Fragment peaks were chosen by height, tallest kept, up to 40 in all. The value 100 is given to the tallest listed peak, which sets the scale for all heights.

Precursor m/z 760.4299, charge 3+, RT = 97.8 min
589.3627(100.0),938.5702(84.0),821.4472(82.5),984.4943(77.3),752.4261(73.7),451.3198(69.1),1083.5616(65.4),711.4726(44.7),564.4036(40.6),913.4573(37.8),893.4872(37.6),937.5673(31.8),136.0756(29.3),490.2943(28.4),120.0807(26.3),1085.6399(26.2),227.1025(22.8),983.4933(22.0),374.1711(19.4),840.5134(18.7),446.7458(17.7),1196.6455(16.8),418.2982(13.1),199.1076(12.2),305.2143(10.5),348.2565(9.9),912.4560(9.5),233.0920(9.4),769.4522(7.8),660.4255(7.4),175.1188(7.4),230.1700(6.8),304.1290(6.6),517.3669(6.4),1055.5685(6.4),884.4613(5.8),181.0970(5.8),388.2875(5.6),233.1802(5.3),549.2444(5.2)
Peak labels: 589.36 b3; 752.43 b4; 451.32 y1; 711.47 y3; 564.40 y2; 937.57 y5; 136.08 Imm-Y; 490.29 b2; 120.08 Imm-F; 227.10 int. PE; 983.49 b6; 374.17 int. FPE; 840.51 y4; 199.11 int. PE-CO; 305.21 intact tag; 912.46 b5; 884.46 a5
Best match: [TMTpro]-NAVYC[Carbamidomethyl]AVIFPEFLK[TMTpro] [confident, 99%]
Chemical formula: C96[13C]14H169N19[15N]4O26S
Precursor mass error: -0.1 ppm
Matched intensity: 51%
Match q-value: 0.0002
From protein: FHF complex subunit HOOK-interacting protein 1B (Fhip1b, Q66H54)
Location: 742-755
Precursor neutral mass: 2278.268 Da

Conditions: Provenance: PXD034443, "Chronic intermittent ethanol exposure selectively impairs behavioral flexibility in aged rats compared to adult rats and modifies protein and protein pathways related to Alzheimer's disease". Sample from Rattus norvegicus. Sample conditions: material: hippocampus; time: aged (70 weeks old at start); tmt mix: ethanol gavage and water gavage rats; fraction: 16. Digestion: trypsin. The instrument was Q Exactive HF.